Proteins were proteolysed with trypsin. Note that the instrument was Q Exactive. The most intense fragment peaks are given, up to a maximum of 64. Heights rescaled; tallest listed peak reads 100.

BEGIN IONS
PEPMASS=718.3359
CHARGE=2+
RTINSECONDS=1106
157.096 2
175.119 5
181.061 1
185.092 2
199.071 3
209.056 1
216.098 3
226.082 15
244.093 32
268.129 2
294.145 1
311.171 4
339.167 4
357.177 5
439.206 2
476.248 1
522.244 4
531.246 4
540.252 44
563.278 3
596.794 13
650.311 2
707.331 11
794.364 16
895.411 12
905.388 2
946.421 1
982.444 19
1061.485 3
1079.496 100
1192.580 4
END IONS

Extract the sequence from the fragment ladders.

Taking the precursor at m/z 718.3359 with its charge of 2+, we get a neutral mass of 1434.657 Da.

Starting from water plus a proton (19.018), the y series reads from the C-terminus:
y1 175.119: +156.101 = R
y ion 476.248: +301.129 = residues left unassigned
y ion 563.278: +87.030 = S
y ion 650.311: +87.033 = S
y ion 707.331: +57.020 = G
y ion 794.364: +87.033 = S
y ion 895.411: +101.047 = T
y ion 982.444: +87.033 = S
y ion 1079.496: +97.052 = P
y ion 1192.580: +113.084 = L/I
The last y ion falls 243.08 short of MH+, which corresponds to tentatively D + Q, or E + N, or G + W, order unknown

Start at 1.007 (a proton) and follow the b series from the N-terminus:
b2 244.093: +243.086 = tentatively D + Q, or E + N, or G + W, order unknown
b3 357.177: +113.084 = L/I

These singly charged ions give only part of the sequence: [243.086]LPSTSGSS[301.129]R. L = Leu or Ile.

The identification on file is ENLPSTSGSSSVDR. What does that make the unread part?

EN weighs 243.086, for the gap of 243.086.
SVD weighs 301.127, for the gap of 301.129.
The peptide's calculated mass is 1434.659 Da.

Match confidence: 0.99
Assignments: 157.096 [int PS-CO], 175.119 [y1], 185.092 [int PS], 216.098 [a2], 226.082 [b2-H2O], 244.093 [b2], 339.167 [b3-H2O], 357.177 [b3], 439.206 [y9-H2O++], 476.248 [y4], 531.246 [y11-H2O++], 540.252 [y11++], 563.278 [y5], 596.794 [y12++], 650.311 [y6], 707.331 [y7], 794.364 [y8], 895.411 [y9], 982.444 [y10], 1061.485 [y11-H2O], 1079.496 [y11], 1192.580 [y12]